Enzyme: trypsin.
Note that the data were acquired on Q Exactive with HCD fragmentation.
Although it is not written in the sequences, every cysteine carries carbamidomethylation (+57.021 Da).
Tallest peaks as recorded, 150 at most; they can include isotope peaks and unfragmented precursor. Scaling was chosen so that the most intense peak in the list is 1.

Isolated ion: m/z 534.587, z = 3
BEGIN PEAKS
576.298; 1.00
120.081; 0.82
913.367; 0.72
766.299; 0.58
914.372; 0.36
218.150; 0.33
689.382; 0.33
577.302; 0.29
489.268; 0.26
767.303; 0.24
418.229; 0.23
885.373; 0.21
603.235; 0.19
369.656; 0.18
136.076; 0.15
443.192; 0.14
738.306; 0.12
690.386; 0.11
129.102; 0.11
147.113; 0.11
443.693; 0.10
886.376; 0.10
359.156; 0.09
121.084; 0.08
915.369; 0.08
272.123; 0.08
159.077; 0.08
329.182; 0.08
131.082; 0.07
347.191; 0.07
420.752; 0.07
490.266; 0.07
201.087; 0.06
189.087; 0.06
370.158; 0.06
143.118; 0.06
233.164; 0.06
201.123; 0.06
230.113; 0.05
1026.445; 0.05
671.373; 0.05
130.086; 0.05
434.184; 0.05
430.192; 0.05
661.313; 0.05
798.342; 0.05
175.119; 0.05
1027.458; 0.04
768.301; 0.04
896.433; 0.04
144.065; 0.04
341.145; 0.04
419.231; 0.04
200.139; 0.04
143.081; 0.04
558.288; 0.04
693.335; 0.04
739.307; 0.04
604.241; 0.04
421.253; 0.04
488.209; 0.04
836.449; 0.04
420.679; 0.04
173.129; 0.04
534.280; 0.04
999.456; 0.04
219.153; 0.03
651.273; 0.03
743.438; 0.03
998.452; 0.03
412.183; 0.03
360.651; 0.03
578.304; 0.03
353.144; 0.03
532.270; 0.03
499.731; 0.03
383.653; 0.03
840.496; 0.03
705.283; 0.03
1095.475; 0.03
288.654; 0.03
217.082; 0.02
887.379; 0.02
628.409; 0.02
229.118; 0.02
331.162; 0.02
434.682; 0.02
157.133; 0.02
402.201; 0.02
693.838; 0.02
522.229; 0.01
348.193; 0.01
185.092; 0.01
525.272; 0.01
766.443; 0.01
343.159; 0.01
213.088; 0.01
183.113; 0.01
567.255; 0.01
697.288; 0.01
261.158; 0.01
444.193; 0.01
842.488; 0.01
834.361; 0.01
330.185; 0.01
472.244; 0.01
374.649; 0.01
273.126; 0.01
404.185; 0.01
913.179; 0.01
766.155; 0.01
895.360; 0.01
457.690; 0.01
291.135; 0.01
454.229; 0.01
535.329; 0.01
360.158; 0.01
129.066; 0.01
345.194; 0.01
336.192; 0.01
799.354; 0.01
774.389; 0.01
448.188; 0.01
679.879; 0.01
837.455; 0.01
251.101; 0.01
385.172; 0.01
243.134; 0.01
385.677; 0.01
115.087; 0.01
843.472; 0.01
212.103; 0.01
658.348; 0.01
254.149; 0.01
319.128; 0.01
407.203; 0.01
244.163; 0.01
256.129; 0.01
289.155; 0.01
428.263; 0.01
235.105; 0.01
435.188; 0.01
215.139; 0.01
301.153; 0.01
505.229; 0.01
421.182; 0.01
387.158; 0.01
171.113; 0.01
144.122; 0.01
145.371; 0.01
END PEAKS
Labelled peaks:
ion	m/z
int AA-CO	115.087
immonium F	120.081
immonium F isotope	121.084
y1-H2O	129.102
y1-NH3	130.086
int SA-CO	131.082
immonium Y	136.076
int AA	143.081
y1	147.113
int SA	159.077
a2	189.087
y2-H2O	200.139
int AE	201.087
y2-NH3	201.123
int SAA-H2O	212.103
b2	217.082
y2	218.150
y2 isotope	219.153
int SAA	230.113
int FL-CO	233.164
int FL	261.158
int AAE	272.123
int AAE isotope	273.126
y6^2+	288.654
y6^2+ isotope	289.155
y3-H2O	329.182
y3-H2O isotope	330.185
y7-H2O^2+	336.192
int AAEA	343.159
y7^2+	345.194
y3	347.191
int FLS	348.193
int SAAE	359.156
int SAAE isotope	360.158
b6-H2O^2+	374.649
b6^2+	383.653
y4	418.229
int FLSA	419.231
y5-NH3	472.244
b4	488.209
y5	489.268
y6-H2O	558.288
y6	576.298
y6 isotope	577.302
y6 2nd isotope	578.304
b5	603.235
b5 isotope	604.241
y7-H2O	671.373
y7	689.382
y7 isotope	690.386
y12^2+	693.335
y12^2+ isotope	693.838
a6	738.306
a6 isotope	739.307
b6	766.299
b6 isotope	767.303
b6 2nd isotope	768.301
y8	836.449
y8 isotope	837.455
a7	885.373
a7 isotope	886.376
a7 2nd isotope	887.379
b7-H2O	895.360
b7	913.367
b7 isotope	914.372
b7 2nd isotope	915.369
a8	998.452
a8 isotope	999.456
b8	1026.445
b9-H2O	1095.475
Best candidate: DTDRDYFLSAAEAK
Confidence: firm, 99%
Lower-ranked matches: n/a
Formula: C69H104N18O26 | Calculated mass: 1600.7369 Da | Intensity explained: 80% | Cleavages seen: 11 of 13 | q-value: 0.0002 | Residues whose order the peaks leave open: D1-T2, D3-R4